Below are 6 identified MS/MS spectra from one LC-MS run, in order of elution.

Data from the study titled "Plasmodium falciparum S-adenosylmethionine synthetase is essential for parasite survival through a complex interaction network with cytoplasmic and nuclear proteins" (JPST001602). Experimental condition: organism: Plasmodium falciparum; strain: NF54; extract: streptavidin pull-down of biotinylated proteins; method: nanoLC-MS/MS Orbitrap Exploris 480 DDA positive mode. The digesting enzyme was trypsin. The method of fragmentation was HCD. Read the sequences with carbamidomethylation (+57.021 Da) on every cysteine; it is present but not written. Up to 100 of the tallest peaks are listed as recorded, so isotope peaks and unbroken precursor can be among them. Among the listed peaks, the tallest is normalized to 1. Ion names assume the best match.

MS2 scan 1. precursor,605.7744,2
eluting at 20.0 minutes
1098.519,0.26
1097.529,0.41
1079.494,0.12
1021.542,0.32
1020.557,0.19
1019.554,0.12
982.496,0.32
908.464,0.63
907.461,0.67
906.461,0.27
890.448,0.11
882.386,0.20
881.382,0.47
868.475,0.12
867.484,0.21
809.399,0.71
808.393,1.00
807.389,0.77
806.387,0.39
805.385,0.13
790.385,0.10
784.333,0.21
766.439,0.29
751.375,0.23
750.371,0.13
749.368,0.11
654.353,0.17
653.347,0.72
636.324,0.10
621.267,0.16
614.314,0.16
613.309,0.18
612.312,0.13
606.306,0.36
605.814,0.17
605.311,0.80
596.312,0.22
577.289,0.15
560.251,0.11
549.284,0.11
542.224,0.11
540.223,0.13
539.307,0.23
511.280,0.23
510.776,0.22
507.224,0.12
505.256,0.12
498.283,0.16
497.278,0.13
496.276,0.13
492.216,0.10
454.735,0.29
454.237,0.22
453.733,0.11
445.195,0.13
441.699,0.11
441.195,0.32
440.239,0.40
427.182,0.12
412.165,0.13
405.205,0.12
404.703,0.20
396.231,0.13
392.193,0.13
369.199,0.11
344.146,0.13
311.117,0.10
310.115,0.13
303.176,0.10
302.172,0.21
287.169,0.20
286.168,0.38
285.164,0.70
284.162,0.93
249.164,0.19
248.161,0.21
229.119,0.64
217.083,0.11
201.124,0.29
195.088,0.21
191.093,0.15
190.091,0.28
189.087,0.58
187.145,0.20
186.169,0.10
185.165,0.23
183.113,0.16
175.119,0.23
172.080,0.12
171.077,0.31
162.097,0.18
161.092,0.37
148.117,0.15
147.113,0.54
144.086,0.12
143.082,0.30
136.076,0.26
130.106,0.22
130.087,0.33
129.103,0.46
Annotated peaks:
mz,ion
129.10,y1-H2O
130.09,y1-NH3
136.08,Y immonium
147.11,y1
148.12,y1 M+1
201.12,a2
229.12,b2
302.17,a3
303.18,a3 M+1
392.19,y3
441.20,y7++
441.70,y7++ M+1
507.22,y4
540.22,y9-H2O++
621.27,y5
784.33,y6
881.38,y7
882.39,y7 M+1
Sequences that fit:
1) IDTPYNDNMK (prob. 99%)

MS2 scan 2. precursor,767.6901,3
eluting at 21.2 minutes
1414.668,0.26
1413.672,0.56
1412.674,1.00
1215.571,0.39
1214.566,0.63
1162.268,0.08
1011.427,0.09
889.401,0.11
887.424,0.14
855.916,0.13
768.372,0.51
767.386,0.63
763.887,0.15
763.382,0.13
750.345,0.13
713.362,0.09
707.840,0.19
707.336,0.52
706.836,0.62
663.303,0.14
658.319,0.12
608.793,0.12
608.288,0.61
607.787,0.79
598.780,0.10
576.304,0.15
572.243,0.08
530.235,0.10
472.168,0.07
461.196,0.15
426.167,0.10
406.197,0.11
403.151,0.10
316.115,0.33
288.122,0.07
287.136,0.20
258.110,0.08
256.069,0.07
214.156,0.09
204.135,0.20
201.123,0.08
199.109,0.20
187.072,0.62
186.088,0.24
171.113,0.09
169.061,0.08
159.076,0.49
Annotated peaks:
mz,ion
159.08,a2
169.06,b2-H2O
171.11,int(GI)
186.09,int(GQ)
187.07,b2
199.11,int(PT)
201.12,int(IS)
204.14,y2
287.14,int(TGQ)
288.12,a3
316.12,b3
403.15,b4
406.20,y4
472.17,b5-H2O
576.30,y6
598.78,y12-H2O++
607.79,y12++
608.29,y12++ M+1
608.79,y12++ M+2
658.32,y13++
706.84,y14++
707.34,y14++ M+1
707.84,y14++ M+2
713.36,y7
763.38,y15++
763.89,y15++ M+1
855.92,y17++
887.42,y9
889.40,b9
1214.57,y12
1215.57,y12 M+1
1412.67,y14
1413.67,y14 M+1
1414.67,y14 M+2
Sequences that fit:
1) DAESSTGQIPTPTESSHGISDGK (prob. 99%)

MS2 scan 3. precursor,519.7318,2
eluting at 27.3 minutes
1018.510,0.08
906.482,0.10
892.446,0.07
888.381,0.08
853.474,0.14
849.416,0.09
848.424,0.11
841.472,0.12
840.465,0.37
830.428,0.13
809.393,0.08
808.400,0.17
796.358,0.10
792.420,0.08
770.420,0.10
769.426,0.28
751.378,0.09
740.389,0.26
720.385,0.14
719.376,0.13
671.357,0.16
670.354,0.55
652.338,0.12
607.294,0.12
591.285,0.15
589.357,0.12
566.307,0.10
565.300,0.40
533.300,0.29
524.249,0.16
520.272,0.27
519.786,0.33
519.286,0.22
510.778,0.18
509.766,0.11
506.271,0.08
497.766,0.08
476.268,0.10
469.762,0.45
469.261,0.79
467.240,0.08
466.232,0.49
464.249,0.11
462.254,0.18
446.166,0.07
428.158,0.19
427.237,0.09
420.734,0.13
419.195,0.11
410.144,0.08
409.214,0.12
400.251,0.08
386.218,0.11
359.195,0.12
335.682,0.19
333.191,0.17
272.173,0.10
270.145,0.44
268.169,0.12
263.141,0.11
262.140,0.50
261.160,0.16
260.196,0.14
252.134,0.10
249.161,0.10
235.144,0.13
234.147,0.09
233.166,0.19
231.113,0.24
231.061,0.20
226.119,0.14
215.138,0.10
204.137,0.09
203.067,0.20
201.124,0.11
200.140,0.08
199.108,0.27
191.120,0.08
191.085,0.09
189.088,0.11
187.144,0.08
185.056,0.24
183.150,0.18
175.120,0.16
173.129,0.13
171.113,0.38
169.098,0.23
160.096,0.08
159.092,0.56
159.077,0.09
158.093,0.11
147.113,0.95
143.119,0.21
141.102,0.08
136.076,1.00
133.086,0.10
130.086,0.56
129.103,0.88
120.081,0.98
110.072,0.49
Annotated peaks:
mz,ion
120.08,F immonium
129.10,y1-H2O
130.09,y1-NH3
147.11,y1
159.09,W immonium
160.10,W immonium M+1
203.07,a2
231.06,b2
262.14,y2
263.14,y2 M+1
419.20,int(VGFD)
466.23,y4
565.30,y5
566.31,y5 M+1
751.38,y6
808.40,y7
Sequences that fit:
1) DDGWVGFDK (prob. 99%)

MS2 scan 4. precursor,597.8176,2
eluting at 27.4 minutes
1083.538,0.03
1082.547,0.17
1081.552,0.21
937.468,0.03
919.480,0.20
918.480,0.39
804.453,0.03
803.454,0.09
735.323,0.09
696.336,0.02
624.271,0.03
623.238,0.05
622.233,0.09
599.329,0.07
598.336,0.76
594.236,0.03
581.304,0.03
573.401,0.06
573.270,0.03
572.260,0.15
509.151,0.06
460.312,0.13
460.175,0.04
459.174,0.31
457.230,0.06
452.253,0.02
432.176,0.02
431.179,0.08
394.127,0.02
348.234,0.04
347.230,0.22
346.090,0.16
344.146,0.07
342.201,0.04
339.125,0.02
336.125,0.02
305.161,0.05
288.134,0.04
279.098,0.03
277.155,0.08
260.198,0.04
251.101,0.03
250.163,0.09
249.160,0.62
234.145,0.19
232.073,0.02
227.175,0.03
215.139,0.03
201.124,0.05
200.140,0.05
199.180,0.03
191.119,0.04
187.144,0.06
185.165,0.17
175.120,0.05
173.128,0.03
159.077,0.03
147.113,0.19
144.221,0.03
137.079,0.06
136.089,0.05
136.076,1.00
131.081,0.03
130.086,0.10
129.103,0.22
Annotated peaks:
mz,ion
129.10,y1-H2O
130.09,y1-NH3
136.08,Y immonium
137.08,Y immonium M+1
147.11,y1
173.13,int(IS-CO)
199.18,int(II-CO)
201.12,int(IS)
227.18,int(II)
234.15,y2
249.16,a2
250.16,a2 M+1
251.10,int(YD-CO)
277.16,b2
279.10,int(YD)
342.20,int(DII)
344.15,int(DDI)
346.09,int(DDD)
347.23,y3
348.23,y3 M+1
394.13,int(YDD)
457.23,int(DDII)
459.17,int(DDDI)
460.18,int(DDDI) M+1
460.31,y4
509.15,int(YDDD)
573.40,y5
622.23,b5
623.24,b5 M+1
735.32,b6
803.45,y7
804.45,y7 M+1
918.48,y8
919.48,y8 M+1
1081.55,y9
1082.55,y9 M+1
Sequences that fit:
1) IYDDDIIISK (prob. 99%)

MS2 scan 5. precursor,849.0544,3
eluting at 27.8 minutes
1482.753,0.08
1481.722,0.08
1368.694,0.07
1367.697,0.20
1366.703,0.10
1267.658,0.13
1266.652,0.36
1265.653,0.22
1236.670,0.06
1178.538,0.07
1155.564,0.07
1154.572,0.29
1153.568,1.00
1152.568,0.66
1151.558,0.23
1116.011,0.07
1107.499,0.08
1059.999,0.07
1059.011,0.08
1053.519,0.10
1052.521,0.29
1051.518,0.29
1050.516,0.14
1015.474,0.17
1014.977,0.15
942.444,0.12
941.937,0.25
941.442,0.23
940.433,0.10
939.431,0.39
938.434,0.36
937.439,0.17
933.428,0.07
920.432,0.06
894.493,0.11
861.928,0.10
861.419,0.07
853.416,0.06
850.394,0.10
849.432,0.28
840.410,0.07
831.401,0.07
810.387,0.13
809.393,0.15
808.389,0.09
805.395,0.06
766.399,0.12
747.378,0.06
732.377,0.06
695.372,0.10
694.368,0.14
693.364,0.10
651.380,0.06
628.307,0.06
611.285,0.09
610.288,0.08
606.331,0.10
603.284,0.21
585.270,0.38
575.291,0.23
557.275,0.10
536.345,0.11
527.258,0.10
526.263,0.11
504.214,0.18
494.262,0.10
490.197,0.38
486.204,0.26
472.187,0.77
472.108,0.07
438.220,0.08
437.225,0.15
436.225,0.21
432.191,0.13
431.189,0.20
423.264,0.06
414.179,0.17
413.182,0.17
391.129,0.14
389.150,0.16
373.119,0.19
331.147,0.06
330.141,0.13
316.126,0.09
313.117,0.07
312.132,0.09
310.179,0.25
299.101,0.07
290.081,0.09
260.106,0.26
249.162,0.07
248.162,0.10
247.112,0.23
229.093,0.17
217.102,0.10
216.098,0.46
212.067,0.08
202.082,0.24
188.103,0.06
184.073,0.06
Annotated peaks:
mz,ion
184.07,b2-H2O
202.08,b2
299.10,b3-NH3
310.18,y2
316.13,b3
423.26,y3
536.35,y4
651.38,y5
747.38,y12++
766.40,y6
861.42,y14++
861.93,y14++ M+1
894.49,y7
941.44,y15++
941.94,y15++ M+1
942.44,y15++ M+2
1014.98,y16++
1015.47,y16++ M+1
Sequences that fit:
1) NSNNSFCNNEENNLKDDLLYK (prob. 90%)
Probably mixed in: TNNTLTIEDSGIGMTK [z=2] - b2 216.10, y2 248.16, b3 330.14, b4 431.19, y4 436.23, y6 606.33, y7 693.36, y8 808.39, y10 1050.52, y11 1151.56

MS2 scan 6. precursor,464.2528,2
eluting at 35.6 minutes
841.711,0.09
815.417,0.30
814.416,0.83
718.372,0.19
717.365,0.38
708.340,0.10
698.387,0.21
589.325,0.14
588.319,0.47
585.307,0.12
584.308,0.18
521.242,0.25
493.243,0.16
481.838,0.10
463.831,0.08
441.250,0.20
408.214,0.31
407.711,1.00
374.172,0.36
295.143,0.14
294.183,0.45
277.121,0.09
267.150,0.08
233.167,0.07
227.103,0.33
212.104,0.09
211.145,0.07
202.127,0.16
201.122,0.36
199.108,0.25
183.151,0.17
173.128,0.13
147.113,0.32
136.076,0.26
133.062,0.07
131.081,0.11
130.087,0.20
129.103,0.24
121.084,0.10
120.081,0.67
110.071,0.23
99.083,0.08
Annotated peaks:
mz,ion
120.08,F immonium
121.08,F immonium M+1
129.10,y1-H2O
130.09,y1-NH3
147.11,y1
183.15,a2
199.11,int(PE-CO)
211.15,b2
227.10,int(PE)
267.15,int(FF-CO)
277.12,int(EF)
294.18,y2
295.14,int(FF)
374.17,int(PEF)
407.71,y6++
408.21,y6++ M+1
441.25,y3
521.24,int(PEFF)
588.32,y4
589.33,y4 M+1
717.37,y5
718.37,y5 M+1
814.42,y6
815.42,y6 M+1
Sequences that fit:
1) IPEFFFK (prob. 99%)